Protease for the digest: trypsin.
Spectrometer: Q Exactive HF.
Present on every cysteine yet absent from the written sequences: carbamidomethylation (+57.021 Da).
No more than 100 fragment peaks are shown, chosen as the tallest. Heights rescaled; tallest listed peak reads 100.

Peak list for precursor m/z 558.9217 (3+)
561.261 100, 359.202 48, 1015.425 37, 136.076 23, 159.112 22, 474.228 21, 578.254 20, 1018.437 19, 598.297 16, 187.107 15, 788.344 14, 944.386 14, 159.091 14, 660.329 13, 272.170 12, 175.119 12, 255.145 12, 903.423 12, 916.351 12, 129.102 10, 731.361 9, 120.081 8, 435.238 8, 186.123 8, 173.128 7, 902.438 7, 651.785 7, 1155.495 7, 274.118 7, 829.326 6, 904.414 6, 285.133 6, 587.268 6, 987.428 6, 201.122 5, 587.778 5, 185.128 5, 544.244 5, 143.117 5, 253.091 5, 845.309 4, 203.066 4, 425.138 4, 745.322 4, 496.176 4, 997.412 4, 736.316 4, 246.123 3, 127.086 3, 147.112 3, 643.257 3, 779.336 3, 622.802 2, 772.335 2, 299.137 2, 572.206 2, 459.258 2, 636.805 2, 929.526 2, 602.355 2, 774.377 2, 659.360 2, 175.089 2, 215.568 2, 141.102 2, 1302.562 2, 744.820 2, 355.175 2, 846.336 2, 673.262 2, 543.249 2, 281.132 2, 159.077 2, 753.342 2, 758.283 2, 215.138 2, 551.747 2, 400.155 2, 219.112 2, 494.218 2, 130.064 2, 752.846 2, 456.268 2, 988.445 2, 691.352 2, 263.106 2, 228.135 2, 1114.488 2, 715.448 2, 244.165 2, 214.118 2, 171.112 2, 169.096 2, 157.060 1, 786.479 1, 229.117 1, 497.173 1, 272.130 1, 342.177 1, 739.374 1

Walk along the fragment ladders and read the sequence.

The neutral mass of the precursor (m/z 558.9217, 3+) is 1673.743 Da.

y series, C-terminal end first, starting from the mass of water plus a proton (19.018):
y1 175.119: +156.101 = R
y2 272.170: +97.051 = P
y3 359.202: +87.032 = S
y4 474.228: +115.026 = D
y5 561.261: +87.033 = S
y6 660.329: +99.068 = V
y7 731.361: +71.032 = A
y9 903.423: +172.062 = a gap, perhaps D + G
y10 1018.437: +115.014 = D
y11 1155.495: +137.058 = H
y12 1302.562: +147.067 = F
Step from the final y ion to the whole peptide (MH+): 372.19 = a gap of unknown composition

Series: b; read from: N-terminus; start: a proton (1.007):
b2 187.107: +186.100 = a gap, perhaps S + V
b 772.335: +585.228 = a gap of unknown composition
b 944.386: +172.051 = a gap, perhaps D + G
b 1015.425: +71.039 = A
b 1114.488: +99.063 = V

Across the two ladders, b 187.107 to the complement of y 1302.562: 186.09 = W

Sequence with mass gaps: (186.100 Da)WFHD(172.051 Da)AVSDSPR.

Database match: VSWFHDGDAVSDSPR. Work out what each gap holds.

- VS: calculated 186.100, observed 186.100
- GD: calculated 172.048, observed 172.051
The whole peptide comes to 1673.743 Da, against 1673.743 measured.

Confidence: 0.99
Explained peaks: 561.261 y5, 359.202 y3, 1015.425 b9, 159.112 a2, 474.228 y4, 578.254 y11 2+, 1018.437 y10, 187.107 b2, 788.344 y14 2+, 944.386 b8, 159.091 imm W, 660.329 y6, 272.170 y2, 175.119 y1, 255.145 y2-NH3, 903.423 y9, 731.361 y7, 120.081 imm F, 651.785 y12 2+, 1155.495 y11, 274.118 SW internal, 285.133 FH internal, 987.428 a9, 143.117 AV-CO internal, 253.091 HD internal, 203.066 SD internal, 425.138 HDGD internal, 997.412 b9-H2O, 736.316 y13-NH3 2+, 246.123 SW-CO internal, 779.336 y14-H2O 2+, 772.335 b6, 1302.562 y12, 744.820 y13 2+, 355.175 b3-H2O, 543.249 y5-H2O, 281.132 y5 2+, 1114.488 b10, 171.112 AV internal, 169.096 b2-H2O, 272.130 y5-H2O 2+, 342.177 y3-NH3